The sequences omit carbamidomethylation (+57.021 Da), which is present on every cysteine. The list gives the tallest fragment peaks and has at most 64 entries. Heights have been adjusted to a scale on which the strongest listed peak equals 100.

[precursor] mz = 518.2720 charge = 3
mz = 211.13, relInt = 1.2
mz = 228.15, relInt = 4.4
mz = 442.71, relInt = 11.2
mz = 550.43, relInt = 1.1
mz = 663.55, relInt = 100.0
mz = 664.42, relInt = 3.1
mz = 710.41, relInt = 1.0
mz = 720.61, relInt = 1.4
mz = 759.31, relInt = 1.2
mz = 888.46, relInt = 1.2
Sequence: LNPELSPLEEFHK
Assignment confidence: 0.90
Modifications: none
Monoisotopic mass: 1551.7933 Da
Matched intensity: 92%
Bond coverage: 1 of 12
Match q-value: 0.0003
Peak assignments: 228.15 b2 | 442.71 y11^3 | 663.55 y11^2

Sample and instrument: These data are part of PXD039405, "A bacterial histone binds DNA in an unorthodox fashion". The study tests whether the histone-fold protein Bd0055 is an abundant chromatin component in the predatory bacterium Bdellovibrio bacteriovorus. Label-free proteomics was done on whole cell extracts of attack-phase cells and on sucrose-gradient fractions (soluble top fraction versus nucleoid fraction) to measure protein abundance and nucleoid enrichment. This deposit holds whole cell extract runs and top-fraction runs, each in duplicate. The sample: organism: Bdellovibrio bacteriovorus; material: cells; extract: sucrose gradient top fraction (soluble cytosolic proteins); method: LTQ Orbitrap Velos, CID, 120 min stepped gradient. Proteolytic enzyme: trypsin. The fragments were produced by CID. MS2 resolution: low (0.5 m/z tolerance).